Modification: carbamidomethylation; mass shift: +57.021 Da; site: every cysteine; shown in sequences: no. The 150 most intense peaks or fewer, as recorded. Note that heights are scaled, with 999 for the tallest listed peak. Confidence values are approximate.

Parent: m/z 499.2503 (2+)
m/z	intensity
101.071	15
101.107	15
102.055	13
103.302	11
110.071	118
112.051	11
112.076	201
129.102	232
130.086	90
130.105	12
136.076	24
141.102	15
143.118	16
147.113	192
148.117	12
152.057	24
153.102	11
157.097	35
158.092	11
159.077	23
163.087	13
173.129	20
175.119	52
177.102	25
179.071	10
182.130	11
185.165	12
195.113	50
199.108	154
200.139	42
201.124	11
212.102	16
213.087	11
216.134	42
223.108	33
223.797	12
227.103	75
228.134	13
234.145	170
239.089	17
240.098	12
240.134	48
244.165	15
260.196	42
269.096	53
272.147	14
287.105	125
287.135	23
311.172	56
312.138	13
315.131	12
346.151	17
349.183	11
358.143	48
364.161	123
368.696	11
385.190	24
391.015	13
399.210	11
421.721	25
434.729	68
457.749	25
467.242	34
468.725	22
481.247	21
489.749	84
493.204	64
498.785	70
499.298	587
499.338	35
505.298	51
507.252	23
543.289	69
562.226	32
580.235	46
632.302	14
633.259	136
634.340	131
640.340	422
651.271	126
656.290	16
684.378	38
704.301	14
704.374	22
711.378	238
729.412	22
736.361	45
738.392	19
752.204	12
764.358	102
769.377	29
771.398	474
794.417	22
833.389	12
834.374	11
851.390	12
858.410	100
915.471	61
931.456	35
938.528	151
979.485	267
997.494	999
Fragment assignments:
mz,ion
101.107,imm. K
102.055,imm. E
110.071,imm. H
129.102,y1-H2O
130.086,y1-NH3
130.105,y1-H2O 13C
147.113,y1
148.117,y1 13C
199.108,a2
201.124,y4-NH3(2+)
216.134,y2-H2O
227.103,b2
234.145,y2
346.151,b3-H2O
364.161,b3
421.721,y8(2+)
493.204,b4
505.298,y5
562.226,b5-H2O
580.235,b5
633.259,b6-H2O
634.340,y6
651.271,b6
736.361,a7
764.358,b7
771.398,y7
851.390,b8
997.494,precursor
Candidates, best first:
  (+26)-EAHESALSK - very likely
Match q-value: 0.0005
Neutral mass: 996.486 Da
Order taken from the database: none

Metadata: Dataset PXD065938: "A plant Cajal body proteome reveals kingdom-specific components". Sample organism: Nicotiana benthamiana. Conditions of this sample: material: leaf nuclear fractions and isolated Cajal bodies; extract: fluorescence-activated sorted nuclei and particles, crosslink reversed; method: label-free, Orbitrap Exploris 480, top20 HCD; pooled peak list. Digestion was done with trypsin. The software merged each recognised isotope cluster into one peak at charge 1.